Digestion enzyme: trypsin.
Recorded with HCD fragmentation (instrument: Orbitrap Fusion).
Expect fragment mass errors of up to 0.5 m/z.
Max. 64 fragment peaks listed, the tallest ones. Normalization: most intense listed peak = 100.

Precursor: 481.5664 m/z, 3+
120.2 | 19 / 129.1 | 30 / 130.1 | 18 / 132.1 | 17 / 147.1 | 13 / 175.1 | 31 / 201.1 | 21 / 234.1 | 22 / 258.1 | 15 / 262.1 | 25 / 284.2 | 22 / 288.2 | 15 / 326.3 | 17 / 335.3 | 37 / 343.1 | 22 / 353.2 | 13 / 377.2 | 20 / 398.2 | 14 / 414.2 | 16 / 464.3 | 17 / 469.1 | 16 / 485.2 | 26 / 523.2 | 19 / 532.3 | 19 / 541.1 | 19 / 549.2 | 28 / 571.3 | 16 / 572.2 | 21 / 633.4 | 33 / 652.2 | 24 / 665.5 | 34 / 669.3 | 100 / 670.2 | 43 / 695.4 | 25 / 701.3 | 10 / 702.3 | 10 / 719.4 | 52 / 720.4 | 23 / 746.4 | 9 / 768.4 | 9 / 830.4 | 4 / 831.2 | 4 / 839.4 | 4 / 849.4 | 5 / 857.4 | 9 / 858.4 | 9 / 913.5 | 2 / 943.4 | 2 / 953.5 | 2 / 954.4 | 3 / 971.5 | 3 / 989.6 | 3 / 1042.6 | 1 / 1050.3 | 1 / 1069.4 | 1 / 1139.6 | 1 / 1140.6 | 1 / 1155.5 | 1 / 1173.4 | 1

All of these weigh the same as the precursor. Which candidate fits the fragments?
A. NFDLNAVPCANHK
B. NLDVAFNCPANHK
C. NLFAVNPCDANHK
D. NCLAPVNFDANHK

(A)
Matches among the b and y ions: 12 for A, 7 for B, 4 for C and 4 for D.

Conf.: firm, 99%
Fragment matches: y1-H2O at 129.1, y1 at 147.1, a2 at 234.1, b2 at 262.1, y2 at 284.2, y6^2+ at 335.3, b3 at 377.2, y3 at 398.2, y4 at 469.1, b10^2+ at 523.2, b11-H2O^2+ at 571.3, y5 at 572.2, y6-NH3 at 652.2, y6 at 669.3, y6 isotope at 670.2, y7 at 768.4, y8 at 839.4, y9 at 953.5